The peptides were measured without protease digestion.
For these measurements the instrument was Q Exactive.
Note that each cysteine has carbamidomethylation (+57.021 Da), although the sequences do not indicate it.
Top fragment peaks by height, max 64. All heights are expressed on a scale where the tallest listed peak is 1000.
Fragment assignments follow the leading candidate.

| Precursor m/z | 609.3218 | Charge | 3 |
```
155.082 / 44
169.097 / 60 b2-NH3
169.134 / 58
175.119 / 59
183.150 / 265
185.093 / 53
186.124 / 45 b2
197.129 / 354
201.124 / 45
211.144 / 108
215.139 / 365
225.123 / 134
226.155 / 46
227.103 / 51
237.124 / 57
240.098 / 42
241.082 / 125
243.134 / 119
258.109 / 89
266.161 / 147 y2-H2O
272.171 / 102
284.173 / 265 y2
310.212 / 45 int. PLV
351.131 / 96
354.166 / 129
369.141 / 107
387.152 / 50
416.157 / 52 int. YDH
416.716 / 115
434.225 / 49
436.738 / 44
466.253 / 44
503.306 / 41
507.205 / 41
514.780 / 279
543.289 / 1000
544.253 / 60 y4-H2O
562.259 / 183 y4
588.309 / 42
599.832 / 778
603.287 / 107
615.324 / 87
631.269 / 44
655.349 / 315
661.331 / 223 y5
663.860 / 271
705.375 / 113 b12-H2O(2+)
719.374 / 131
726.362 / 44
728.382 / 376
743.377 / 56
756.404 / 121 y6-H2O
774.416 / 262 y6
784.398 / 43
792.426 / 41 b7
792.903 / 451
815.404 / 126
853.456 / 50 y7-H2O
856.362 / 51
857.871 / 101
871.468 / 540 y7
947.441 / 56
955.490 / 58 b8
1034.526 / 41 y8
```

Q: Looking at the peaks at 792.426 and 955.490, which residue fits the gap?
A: Here the gap is 163.064, a match for tyrosine (Y) with its residue mass of 163.063.

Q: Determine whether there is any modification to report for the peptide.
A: No reportable modification.

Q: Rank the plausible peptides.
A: GKQLTYTYPLVYDHK
P(correct): 99%
Competing matches: none

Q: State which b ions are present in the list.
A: b2, b7 and b8.

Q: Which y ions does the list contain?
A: y2, y4, y5, y6, y7 and y8.

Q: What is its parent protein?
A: Deoxyribonuclease-2-alpha (Dnase2, P56542, Mus musculus), residues 173 to 187.

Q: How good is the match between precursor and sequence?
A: From the calculated m/z, 609.3210, an error of +1.4 ppm follows.